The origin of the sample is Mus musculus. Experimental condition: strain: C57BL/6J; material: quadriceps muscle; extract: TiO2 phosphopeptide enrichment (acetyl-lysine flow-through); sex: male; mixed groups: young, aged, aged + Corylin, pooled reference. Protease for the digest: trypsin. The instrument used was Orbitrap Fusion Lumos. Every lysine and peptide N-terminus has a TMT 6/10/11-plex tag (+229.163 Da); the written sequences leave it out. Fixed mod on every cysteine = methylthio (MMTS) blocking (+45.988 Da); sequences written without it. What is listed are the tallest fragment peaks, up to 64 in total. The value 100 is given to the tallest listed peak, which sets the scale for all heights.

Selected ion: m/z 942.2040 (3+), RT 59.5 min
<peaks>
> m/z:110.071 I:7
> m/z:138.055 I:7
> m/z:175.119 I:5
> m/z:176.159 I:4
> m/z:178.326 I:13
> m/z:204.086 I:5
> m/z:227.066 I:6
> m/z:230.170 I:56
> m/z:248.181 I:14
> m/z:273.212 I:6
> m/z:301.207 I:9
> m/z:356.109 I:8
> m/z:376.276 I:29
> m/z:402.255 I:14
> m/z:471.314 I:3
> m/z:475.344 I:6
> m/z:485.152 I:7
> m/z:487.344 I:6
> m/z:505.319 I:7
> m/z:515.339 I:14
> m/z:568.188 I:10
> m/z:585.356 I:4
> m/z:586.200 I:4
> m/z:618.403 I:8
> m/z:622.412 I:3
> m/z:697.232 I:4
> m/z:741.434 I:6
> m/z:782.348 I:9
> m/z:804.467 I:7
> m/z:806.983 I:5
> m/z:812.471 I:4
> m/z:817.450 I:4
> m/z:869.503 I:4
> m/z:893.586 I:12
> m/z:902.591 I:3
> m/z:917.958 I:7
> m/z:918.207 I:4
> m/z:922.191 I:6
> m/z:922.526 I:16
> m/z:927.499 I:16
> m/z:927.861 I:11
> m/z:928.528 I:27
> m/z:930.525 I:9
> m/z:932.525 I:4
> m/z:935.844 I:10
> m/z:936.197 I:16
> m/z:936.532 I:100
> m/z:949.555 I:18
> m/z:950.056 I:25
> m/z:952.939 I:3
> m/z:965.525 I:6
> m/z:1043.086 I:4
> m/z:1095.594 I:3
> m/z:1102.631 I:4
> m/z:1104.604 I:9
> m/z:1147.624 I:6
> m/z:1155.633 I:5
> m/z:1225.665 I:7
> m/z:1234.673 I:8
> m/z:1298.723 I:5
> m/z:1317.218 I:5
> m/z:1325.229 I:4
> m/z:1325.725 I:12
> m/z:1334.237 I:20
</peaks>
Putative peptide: ATLPEADRERGAILGIQGEIQ(deam)K
Assignment confidence: 0.99
Mods: deamidation on Q21
Chemical formula: C117[13C]8H212N32[15N]2O39
Matched intensity: 53%
Bond coverage: 13 of 21
Protein: Alpha-actinin-3 (Actn3, O88990)
Precursor neutral mass: 2823.590 Da
Order taken from the database: P4-E5, R8-E9, R10-L14, G15-I16, G18-E19
Peak labels: {"cleaved tag": 230.170, "a_1": 273.212, "b_1": 301.207, "y_1": 376.276, "b_2": 402.255, "a_3": 487.344, "y_2": 505.319, "b_3": 515.339, "y_3": 618.403, "b_5": 741.434, "y_5": 804.467, "y_13++": 806.983, "b_6": 812.471, "b_7": 927.499, "y_6": 932.525, "prec-H2O+++": 936.197, "prec-NH3+++": 936.532, "y_15++": 949.555, "y_15++ isotope": 950.056, "b_19-NH3++": 1095.594, "y_8": 1102.631, "y_19++": 1155.633}